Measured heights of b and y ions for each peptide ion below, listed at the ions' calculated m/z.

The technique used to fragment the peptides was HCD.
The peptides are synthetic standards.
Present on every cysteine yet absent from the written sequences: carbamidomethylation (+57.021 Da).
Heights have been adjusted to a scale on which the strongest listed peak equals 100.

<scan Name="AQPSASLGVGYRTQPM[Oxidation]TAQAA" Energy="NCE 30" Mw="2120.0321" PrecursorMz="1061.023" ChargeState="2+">
<mz>200.103 289.151 297.156 360.188 384.188 455.225 461.235 542.257 594.312 655.341 705.324 712.362 811.431 868.452 881.433 916.952 961.475 980.981 1016.499 1090.531 1187.617 1253.594 1288.664 1310.616 1409.684 1416.723 1466.706 1579.790 1666.822 1824.891 1832.896</mz>
<I>100 20 3 8 7 12 11 10 7 15 67 11 13 6 36 21 50 4 7 14 6 8 6 47 10 49 45 10 11 3 3</I>
<ion>"b2" "y3" "b3" "y4" "b4" "b5" "y5" "b6" "b12²⁺" "b7" "y7" "b8" "b9" "b10" "b17²⁺" "b18²⁺" "y19²⁺" "b19²⁺" "b20²⁺" "y10" "b12" "y11" "b13" "y12" "y13" "b14" "y14" "y15" "y16" "y18" "b18"</ion>
</scan>

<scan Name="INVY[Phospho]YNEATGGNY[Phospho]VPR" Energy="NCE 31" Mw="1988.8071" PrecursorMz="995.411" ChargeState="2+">
<mz>175.119 228.134 272.172 327.203 371.240 570.232 785.334 842.356 943.403 1014.440 1143.483 1257.526 1420.589 1663.619</mz>
<I>14 96 80 46 17 23 24 100 83 85 16 69 56 13</I>
<ion>"y1" "b2" "y2" "b3" "y3" "b4" "y6" "y7" "y8" "y9" "y10" "y11" "y12" "y13"</ion>
</scan>

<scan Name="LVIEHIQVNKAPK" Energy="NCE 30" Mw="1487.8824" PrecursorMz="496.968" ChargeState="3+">
<mz>147.113 213.160 244.166 315.203 449.279 517.809 557.341 582.330 592.345 638.872 656.409 671.896 688.406 784.468 897.552 1034.611</mz>
<I>22 20 30 8 3 27 4 17 3 100 4 2 30 9 6 3</I>
<ion>"y1" "b2" "y2" "y3" "y8²⁺" "y9²⁺" "y5" "y10²⁺" "b5" "y11²⁺" "y6" "b12²⁺" "y12²⁺" "y7" "y8" "y9"</ion>
</scan>

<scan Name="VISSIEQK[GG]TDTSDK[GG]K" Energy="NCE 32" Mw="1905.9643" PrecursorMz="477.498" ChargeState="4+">
<mz>147.113 213.160 300.192 387.224 389.251 504.278 575.789 591.310 639.818 692.357 704.339 760.881 804.397 807.384 847.913 908.432 1150.570</mz>
<I>45 68 6 6 100 49 31 78 14 75 30 18 12 64 15 76 13</I>
<ion>"y1" "b2" "b3" "b4" "y2" "y3" "y8²⁺" "y4" "y9²⁺" "y5" "y10²⁺" "y11²⁺" "y12²⁺" "y6" "y13²⁺" "y7" "y8"</ion>
</scan>

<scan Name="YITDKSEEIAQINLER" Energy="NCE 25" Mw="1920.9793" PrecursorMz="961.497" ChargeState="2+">
<mz>175.119 277.155 304.162 378.202 417.246 493.229 531.289 621.324 644.373 708.356 715.386 772.431 772.899 823.423 837.399 843.468 879.965 956.552 966.441 1079.526 1085.595 1150.563 1214.638 1278.621 1301.670 1391.705 1429.765 1645.839 1747.875</mz>
<I>25 32 13 11 8 26 50 28 22 21 51 49 27 86 19 69 10 31 19 26 43 25 31 16 100 17 16 16 8</I>
<ion>"y1" "b2" "y2" "b3" "y3" "b4" "y4" "b5" "y5" "b6" "y12²⁺" "y6" "y13²⁺" "y14²⁺" "b7" "y7" "y15²⁺" "y8" "b8" "b9" "y9" "b10" "y10" "b11" "y11" "b12" "y12" "y14" "b15"</ion>
</scan>

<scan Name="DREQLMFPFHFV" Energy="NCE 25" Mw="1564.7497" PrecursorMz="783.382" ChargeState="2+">
<mz>265.155 272.135 401.178 402.214 460.718 509.245 549.282 642.321 646.335 647.818 651.308 724.843 725.869 773.361 793.403 920.429 924.444 1017.482 1164.551 1301.609</mz>
<I>7 1 1 19 1 3 2 3 23 2 100 76 16 12 10 27 2 1 22 3</I>
<ion>"y2" "b2" "b3" "y3" "b7²⁺" "b8²⁺" "y4" "b5" "y5" "y10²⁺" "b10²⁺" "b11²⁺" "y11²⁺" "b6" "y6" "b7" "y7" "b8" "b9" "b10"</ion>
</scan>

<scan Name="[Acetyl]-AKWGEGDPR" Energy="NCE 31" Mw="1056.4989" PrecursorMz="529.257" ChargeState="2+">
<mz>175.119 242.150 272.172 428.229 472.733 485.251 614.293 630.284 786.342 816.363</mz>
<I>5 3 100 6 1 1 1 10 17 9</I>
<ion>"y1" "b2" "y2" "b3" "y8²⁺" "b4" "b5" "y6" "b7" "y7"</ion>
</scan>

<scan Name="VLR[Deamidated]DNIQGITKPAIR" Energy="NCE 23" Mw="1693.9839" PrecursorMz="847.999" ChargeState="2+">
<mz>175.119 213.160 370.245 456.293 485.272 548.846 584.388 605.867 663.380 685.436 712.399 741.923 840.457 855.541 983.600 1010.563 1111.611 1210.727 1239.706 1325.754</mz>
<I>24 6 12 100 8 4 18 39 25 46 14 46 16 46 68 19 7 21 16 31</I>
<ion>"y1" "b2" "b3" "y4" "b4" "y10²⁺" "y5" "y11²⁺" "y12²⁺" "y6" "b6" "y13²⁺" "b7" "y8" "y9" "b9" "b10" "y11" "b11" "y12"</ion>
</scan>

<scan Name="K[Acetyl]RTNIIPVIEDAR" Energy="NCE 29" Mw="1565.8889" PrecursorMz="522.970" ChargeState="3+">
<mz>175.119 246.156 271.656 328.198 361.183 384.740 400.219 433.266 490.226 542.305 603.310 655.389 702.378 768.473 799.431 964.594</mz>
<I>3 7 3 6 3 2 24 2 6 20 20 77 8 25 100 2</I>
<ion>"y1" "y2" "b4²⁺" "b5²⁺" "y3" "b6²⁺" "y7²⁺" "b7²⁺" "y4" "b4" "y5" "b5" "y6" "b6" "y7" "b8"</ion>
</scan>

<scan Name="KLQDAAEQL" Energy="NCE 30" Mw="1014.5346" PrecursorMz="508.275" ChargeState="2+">
<mz>132.102 242.186 260.160 278.658 314.177 370.245 378.698 389.203 442.727 460.240 485.272 556.309 627.346 756.389 884.447</mz>
<I>48 7 24 7 9 20 17 3 2 1 18 39 100 81 32</I>
<ion>"y1" "b2" "y2" "b5²⁺" "b6²⁺" "b3" "b7²⁺" "y3" "b8²⁺" "y4" "b4" "b5" "b6" "b7" "b8"</ion>
</scan>

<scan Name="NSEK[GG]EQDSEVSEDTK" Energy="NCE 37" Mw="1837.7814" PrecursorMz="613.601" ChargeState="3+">
<mz>147.113 202.082 248.160 331.125 363.187 492.230 573.263 579.262 678.330 702.305 807.373 894.405 1009.432 1137.491 1266.533</mz>
<I>16 15 57 9 25 19 3 100 58 5 19 21 17 6 5</I>
<ion>"y1" "b2" "y2" "b3" "y3" "y4" "b4" "y5" "y6" "b5" "y7" "y8" "y9" "y10" "y11"</ion>
</scan>

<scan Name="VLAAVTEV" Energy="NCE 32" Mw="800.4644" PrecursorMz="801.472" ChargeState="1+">
<mz>213.160 247.129 284.197 348.177 355.234 447.245 454.302 555.350 684.393</mz>
<I>33 6 80 14 100 3 15 7 6</I>
<ion>"b2" "y2" "b3" "y3" "b4" "y4" "b5" "b6" "b7"</ion>
</scan>

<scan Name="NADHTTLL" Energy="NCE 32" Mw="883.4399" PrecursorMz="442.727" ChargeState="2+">
<mz>132.102 186.087 245.186 438.173 539.221 584.340 640.269 753.353</mz>
<I>100 6 14 17 18 3 35 12</I>
<ion>"y1" "b2" "y2" "b4" "b5" "y5" "b6" "b7"</ion>
</scan>